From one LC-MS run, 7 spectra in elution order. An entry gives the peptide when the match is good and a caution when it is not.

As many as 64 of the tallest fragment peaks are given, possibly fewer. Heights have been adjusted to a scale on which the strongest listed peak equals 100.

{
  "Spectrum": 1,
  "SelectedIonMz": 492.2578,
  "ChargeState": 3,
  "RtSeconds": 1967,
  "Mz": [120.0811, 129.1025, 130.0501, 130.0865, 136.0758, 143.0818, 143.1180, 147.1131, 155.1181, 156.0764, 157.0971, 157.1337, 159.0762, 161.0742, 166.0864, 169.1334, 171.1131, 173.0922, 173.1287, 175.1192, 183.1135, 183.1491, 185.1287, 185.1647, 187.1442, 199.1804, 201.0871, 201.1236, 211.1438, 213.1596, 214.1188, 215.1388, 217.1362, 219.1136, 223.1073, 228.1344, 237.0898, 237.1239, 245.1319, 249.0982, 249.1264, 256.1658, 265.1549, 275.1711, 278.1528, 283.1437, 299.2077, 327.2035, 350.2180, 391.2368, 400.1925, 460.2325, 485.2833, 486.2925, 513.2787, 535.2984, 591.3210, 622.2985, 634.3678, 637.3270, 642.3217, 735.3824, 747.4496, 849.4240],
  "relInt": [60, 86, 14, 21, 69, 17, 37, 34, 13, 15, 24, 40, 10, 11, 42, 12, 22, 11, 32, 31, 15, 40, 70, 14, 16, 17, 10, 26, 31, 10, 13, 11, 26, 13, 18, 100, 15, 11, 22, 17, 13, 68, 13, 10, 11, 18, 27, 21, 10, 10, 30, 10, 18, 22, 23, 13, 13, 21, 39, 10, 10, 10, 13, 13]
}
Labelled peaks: 129.1025 (y1-H2O), 147.1131 (y1), 400.1925 (b3), 513.2787 (b4), 130.0865 (y1-NH3), 485.2833 (a4), 278.1528 (y2), 642.3217 (b5), 391.2368 (y3)
Peptide: RENLEEEAIIMK
Confidence: 80%
Not ruled out: other [20%]

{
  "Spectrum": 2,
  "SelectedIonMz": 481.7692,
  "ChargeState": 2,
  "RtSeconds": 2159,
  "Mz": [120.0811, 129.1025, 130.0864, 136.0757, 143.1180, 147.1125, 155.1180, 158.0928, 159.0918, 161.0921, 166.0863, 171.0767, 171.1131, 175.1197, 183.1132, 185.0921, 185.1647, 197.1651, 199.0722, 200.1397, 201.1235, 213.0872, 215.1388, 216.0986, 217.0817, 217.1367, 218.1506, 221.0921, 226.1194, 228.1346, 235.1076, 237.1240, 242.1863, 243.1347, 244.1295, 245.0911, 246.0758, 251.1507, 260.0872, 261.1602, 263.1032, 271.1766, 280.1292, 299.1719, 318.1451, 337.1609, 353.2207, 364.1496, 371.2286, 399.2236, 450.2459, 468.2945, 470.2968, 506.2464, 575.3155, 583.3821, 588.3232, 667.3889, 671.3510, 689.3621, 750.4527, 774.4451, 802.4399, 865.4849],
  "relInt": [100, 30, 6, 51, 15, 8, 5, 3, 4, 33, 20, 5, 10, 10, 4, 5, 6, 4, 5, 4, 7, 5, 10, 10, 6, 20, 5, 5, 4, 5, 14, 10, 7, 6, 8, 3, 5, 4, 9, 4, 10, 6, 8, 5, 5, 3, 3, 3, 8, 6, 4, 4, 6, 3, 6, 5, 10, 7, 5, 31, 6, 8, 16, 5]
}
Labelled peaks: 136.0757 (immonium Y), 689.3621 (b6), 175.1197 (y1), 750.4527 (y6), 671.3510 (b6-H2O), 185.0921 (a2), 213.0872 (b2), 865.4849 (y7), 158.0928 (y1-NH3)
Peptide: PDLSYIVR
Confidence: 45%
Not ruled out: other [55%]

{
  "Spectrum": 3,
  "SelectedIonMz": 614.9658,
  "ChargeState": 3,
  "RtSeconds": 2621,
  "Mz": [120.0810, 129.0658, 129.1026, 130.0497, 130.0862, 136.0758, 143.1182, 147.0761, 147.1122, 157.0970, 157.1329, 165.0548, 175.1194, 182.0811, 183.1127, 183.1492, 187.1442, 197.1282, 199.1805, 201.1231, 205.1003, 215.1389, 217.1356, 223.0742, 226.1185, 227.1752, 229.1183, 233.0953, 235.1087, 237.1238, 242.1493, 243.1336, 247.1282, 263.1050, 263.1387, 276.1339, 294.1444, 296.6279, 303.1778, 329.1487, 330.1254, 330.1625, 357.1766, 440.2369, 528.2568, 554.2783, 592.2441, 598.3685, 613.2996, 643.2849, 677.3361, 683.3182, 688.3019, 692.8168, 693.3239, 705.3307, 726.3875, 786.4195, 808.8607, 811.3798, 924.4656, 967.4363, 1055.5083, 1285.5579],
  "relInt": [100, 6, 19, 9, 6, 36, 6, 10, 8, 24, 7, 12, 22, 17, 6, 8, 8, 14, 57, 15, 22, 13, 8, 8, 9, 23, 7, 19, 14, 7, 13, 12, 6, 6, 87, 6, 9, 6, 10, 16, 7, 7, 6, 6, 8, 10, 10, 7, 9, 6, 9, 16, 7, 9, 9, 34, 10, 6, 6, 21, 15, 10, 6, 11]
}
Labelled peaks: 199.1805 (a2), 227.1752 (b2), 175.1194 (y1), 811.3798 (y6), 683.3182 (y5), 924.4656 (y7), 1285.5579 (y10), 554.2783 (y4), 303.1778 (y2), 693.3239 (y11++ isotope), 692.8168 (y11++), 528.2568 (y8++), 440.2369 (y3), 643.2849 (y10++), 1055.5083 (y8), 808.8607 (y13++)
Peptide: ILTMVDDMLQENHQR
Confidence: 99%
Not ruled out: none close
Molecular formula: C76H127N23O26S2; Theoretical neutral mass: 1841.8764 Da; Error: -0.5 ppm; Source protein: V-type proton ATPase subunit H (Atp6v1h, Q8BVE3)

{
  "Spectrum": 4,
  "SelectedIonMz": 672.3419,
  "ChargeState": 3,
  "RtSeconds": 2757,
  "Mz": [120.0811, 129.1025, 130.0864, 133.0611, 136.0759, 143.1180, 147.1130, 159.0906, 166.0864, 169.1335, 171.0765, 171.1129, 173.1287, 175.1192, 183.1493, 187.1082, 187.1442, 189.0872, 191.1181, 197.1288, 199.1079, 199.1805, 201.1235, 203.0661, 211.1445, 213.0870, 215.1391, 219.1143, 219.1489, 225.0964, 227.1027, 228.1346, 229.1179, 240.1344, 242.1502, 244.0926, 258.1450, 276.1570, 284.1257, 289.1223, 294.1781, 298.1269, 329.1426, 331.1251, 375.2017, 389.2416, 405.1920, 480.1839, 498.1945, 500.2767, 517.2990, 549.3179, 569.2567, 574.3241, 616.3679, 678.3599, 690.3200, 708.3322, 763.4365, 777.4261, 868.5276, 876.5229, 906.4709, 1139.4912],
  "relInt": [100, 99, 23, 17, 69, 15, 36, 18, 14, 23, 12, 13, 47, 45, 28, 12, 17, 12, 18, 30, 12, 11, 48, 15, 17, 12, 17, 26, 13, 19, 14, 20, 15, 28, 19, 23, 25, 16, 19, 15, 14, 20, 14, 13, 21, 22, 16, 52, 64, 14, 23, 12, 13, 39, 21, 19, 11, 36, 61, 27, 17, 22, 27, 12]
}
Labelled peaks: 120.0811 (immonium F), 129.1025 (y1-H2O), 498.1945 (b5), 763.4365 (y6), 480.1839 (b5-H2O), 708.3322 (b7), 147.1130 (y1), 258.1450 (y2-H2O), 517.2990 (y4), 130.0864 (y1-NH3), 876.5229 (y7), 389.2416 (y3), 375.2017 (int FVQ), 616.3679 (y5), 298.1269 (b6++), 225.0964 (b2), 405.1920 (b8++), 276.1570 (y2), 289.1223 (b6-H2O++), 500.2767 (y4-NH3), 331.1251 (int SDQ), 1139.4912 (b11), 690.3200 (b7-H2O)
Peptide: HSDGTPLTSDQIFVQLEK
Confidence: 99%
Not ruled out: none close
Molecular formula: C88H139N23O31; Theoretical neutral mass: 2014.0007 Da; Error: +1.6 ppm; Source protein: Carnitine O-acetyltransferase (Crat, P47934)

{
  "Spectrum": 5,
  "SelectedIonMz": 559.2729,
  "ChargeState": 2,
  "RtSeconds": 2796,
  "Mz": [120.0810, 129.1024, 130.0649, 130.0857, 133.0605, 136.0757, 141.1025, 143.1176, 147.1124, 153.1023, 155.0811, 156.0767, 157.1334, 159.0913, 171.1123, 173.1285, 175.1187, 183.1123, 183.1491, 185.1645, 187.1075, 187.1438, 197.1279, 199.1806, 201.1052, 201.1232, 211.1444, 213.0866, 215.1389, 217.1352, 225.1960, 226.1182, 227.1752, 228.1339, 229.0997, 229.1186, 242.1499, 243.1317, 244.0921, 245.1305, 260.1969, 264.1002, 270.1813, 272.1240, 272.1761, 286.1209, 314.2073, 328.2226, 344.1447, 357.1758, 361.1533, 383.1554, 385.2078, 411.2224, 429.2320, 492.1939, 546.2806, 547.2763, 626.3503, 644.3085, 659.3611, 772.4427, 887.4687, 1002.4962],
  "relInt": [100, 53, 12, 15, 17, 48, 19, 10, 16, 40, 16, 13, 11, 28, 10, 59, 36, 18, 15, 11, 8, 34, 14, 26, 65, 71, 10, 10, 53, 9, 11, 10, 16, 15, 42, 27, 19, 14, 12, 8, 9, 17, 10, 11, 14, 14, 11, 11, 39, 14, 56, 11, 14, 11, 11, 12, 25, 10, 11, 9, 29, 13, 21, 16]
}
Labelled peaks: 361.1533 (y4), 242.1499 (b2), 133.0605 (y2), 264.1002 (y3), 357.1758 (b3), 492.1939 (y5), 626.3503 (b6)
Peptide: IQDVGLMPMGG
Confidence: 90%
Not ruled out: none close
Molecular formula: C47H80N12O15S2; Theoretical neutral mass: 1116.5308 Da; Error: +0.4 ppm; Source protein: Large ribosomal subunit protein bL12m (Mrpl12, Q9DB15)

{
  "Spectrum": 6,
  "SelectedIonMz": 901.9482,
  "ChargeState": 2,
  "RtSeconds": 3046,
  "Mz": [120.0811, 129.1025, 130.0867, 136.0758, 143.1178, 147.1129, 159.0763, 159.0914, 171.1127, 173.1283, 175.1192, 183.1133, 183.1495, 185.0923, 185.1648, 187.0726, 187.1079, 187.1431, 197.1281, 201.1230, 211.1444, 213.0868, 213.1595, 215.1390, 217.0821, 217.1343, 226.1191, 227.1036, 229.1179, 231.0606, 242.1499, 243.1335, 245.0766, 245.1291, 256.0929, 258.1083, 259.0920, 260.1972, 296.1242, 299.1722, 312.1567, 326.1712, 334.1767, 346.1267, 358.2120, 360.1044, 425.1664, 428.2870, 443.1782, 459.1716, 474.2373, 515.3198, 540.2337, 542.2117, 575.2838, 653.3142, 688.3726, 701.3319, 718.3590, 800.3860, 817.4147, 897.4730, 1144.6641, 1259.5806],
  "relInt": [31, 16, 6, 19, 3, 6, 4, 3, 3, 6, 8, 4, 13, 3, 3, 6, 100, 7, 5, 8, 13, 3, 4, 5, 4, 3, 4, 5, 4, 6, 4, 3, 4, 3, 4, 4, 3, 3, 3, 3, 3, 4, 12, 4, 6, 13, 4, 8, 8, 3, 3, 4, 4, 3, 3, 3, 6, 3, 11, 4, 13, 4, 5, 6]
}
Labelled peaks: 187.1079 (y2), 120.0811 (immonium F), 817.4147 (b7), 334.1767 (y3), 443.1782 (int EPSE), 358.2120 (int PLF), 1259.5806 (b11), 688.3726 (b6), 800.3860 (b7-NH3), 540.2337 (int PSEEP), 346.1267 (int SEE), 653.3142 (int PSEEPL), 474.2373 (b4), 575.2838 (b5)
Peptide: KMDVTIEPSEEPLFPA
Confidence: 90%
Not ruled out: none close
Molecular formula: C81H127N17O27S; Theoretical neutral mass: 1801.8808 Da; Error: +0.6 ppm; Source protein: Methylcrotonoyl-CoA carboxylase beta chain, mitochondrial (Mccc2, Q3ULD5)

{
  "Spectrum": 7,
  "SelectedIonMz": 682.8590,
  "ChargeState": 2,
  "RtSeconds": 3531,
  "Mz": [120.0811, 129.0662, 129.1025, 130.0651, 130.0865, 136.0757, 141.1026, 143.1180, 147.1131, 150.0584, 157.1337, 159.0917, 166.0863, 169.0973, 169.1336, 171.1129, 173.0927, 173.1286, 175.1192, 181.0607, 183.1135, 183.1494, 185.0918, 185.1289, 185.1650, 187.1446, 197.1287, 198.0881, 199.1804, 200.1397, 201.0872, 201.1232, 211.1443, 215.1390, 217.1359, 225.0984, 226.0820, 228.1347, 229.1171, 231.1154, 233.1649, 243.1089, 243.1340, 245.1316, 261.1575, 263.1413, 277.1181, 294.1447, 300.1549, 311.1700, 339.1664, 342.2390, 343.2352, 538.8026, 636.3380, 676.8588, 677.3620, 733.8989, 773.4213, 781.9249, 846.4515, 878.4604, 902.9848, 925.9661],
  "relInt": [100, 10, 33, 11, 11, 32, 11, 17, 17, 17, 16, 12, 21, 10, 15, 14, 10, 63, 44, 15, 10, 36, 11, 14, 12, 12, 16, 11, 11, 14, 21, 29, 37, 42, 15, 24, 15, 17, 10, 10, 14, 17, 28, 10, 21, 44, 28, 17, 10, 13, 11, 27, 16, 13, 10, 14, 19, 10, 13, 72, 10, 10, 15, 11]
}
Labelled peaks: 120.0811 (immonium F), 215.1390 (a2), 129.1025 (y1-H2O), 243.1340 (b2), 261.1575 (y3), 147.1131 (y1), 130.0865 (y1-NH3), 878.4604 (y8), 636.3380 (y6)
Peptide: ELLMLEN(+0.98)FIGGK
Confidence: 30%
Not ruled out: other [70%]

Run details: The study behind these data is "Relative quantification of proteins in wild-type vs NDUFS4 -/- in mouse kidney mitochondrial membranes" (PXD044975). Origin (species): Mus musculus. Kidney mitochondrial membranes (20 µg) digested with trypsin in 0.5% deoxycholate for 48 h; deoxycholate removed by ethyl acetate extraction; nano C18 reverse-phase LC, 84 min gradient; Q Exactive Plus, HCD top-10 DDA, label-free. enzyme=trypsin. Fragmentation used: HCD.